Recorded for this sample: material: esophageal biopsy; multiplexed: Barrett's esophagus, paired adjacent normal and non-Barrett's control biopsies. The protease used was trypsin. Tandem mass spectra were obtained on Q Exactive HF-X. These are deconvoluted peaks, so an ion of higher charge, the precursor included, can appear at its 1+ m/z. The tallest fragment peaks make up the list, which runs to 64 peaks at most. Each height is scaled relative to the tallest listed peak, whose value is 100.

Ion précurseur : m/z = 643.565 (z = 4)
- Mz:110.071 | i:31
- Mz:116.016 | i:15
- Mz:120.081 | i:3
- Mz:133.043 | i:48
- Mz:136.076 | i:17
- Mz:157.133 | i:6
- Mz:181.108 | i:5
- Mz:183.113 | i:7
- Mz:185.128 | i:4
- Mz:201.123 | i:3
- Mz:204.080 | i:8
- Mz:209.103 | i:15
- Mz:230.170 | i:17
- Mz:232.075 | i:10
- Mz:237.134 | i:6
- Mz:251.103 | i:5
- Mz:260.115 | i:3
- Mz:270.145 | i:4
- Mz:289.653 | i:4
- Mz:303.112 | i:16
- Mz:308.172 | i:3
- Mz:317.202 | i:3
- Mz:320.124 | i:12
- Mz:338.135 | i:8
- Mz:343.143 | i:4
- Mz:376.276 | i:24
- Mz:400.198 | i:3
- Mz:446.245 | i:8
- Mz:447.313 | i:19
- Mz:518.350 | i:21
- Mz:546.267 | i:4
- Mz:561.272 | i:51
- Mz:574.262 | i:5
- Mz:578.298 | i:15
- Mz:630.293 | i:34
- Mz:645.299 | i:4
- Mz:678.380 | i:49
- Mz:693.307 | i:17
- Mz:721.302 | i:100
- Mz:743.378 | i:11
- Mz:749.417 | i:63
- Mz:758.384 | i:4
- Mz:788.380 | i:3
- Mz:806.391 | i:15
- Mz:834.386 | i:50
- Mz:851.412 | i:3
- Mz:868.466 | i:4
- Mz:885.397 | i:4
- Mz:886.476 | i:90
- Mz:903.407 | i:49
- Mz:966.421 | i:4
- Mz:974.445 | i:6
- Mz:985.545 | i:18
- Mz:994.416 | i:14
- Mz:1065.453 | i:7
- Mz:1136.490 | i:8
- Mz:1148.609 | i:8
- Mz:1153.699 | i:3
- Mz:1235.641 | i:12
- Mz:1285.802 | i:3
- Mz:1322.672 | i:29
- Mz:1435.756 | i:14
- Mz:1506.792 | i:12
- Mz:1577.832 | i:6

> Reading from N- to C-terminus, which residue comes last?
It is lysine (K).

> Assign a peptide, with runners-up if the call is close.
[TMT6plex]-SEDC[Carbamidomethyl]LC[Carbamidomethyl]AALSSYVHAC[Carbamidomethyl]AAK[TMT6plex] [0.99]

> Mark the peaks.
[(110.071, "immonium H"), (133.043, "immonium C(cam)"), (136.076, "immonium Y"), (157.133, "AL-CO internal"), (181.108, "HA-CO internal"), (183.113, "LS-H2O internal"), (185.128, "AL internal"), (201.123, "LS internal"), (204.080, "C[Carbamidomethyl]A-CO internal"), (209.103, "HA internal"), (230.170, "cleaved tag"), (232.075, "C[Carbamidomethyl]A internal"), (237.134, "VH internal"), (251.103, "SY internal"), (303.112, "C[Carbamidomethyl]AA internal"), (308.172, "VHA internal"), (317.202, "b1"), (320.124, "SSY-H2O internal"), (338.135, "SSY internal"), (376.276, "y1"), (400.198, "YVH internal"), (446.245, "b2"), (447.313, "y2"), (518.350, "y3"), (561.272, "b3"), (678.380, "y4"), (693.307, "a4"), (721.302, "b4"), (749.417, "y5"), (806.391, "a5"), (834.386, "b5"), (886.476, "y6"), (966.421, "a6"), (985.545, "y7"), (994.416, "b6"), (1065.453, "b7"), (1136.490, "b8"), (1148.609, "y8"), (1235.641, "y9"), (1322.672, "y10"), (1435.756, "y11"), (1506.792, "y12"), (1577.832, "y13")]

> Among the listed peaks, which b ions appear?
b1, b2, b3, b4, b5, b6, b7 and b8.

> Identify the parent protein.
Mucin-5AC (MUC5AC, P98088), residues 667 to 685; number of other genes with the same peptide: 1.